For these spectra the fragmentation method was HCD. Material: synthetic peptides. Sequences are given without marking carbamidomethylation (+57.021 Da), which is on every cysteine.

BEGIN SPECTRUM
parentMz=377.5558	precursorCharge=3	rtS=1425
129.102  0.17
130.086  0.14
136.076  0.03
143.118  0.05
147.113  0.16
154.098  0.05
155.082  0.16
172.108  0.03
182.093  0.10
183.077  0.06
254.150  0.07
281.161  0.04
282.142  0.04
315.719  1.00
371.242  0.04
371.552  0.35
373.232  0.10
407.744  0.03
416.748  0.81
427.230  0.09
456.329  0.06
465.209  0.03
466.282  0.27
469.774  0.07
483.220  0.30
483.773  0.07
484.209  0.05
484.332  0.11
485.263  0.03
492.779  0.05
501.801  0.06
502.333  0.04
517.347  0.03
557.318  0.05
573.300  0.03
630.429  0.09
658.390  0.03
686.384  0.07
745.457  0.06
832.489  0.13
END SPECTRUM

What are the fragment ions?
y(1) +K at 147.113 | y(4) +RTL at 517.347 | y(5) +L at 630.429 | y(5)^2 at 315.719 | y(6) +D at 745.457 | y(6)^2 at 373.232 | y(7) +S at 832.489 | y(7)^2 at 416.748 | y(8)^2 +V at 466.282 | y(9)^2 +A at 501.801 | b(9)^2 at 492.779 | y(1)-18 at 129.102 | y(1)-17 at 130.086 | y(7)-18^2 at 407.744 | b(2)-18 at 182.093 | b(2)-17 at 183.077 | b(3)-18 at 281.161 | b(3)-17 at 282.142 | b(5)-18 at 483.220 | b(5)-17 at 484.209 | b(8)-18^2 at 427.230 | b(9)-18^2 at 483.773 | a(2) at 172.108 | prec-18^3 at 371.552 | internal-LRT at 371.242

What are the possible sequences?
{"QAVSDLRTLK": "near certain, 99%"}

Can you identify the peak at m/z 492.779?
m/z 492.779 is labelled b(9)^2, which refers to the first 9 residues (QAVSDLRTL), charge 2+.

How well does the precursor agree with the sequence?
The theoretical m/z is 377.5558, which gives an error of 0.0 ppm.

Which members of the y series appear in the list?
y1, y4, y5, y6, y7, y8 and y9.

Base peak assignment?
The ion observed at m/z 315.719 is y(5)^2. It represents the last 5 residues (LRTLK), charge 2+.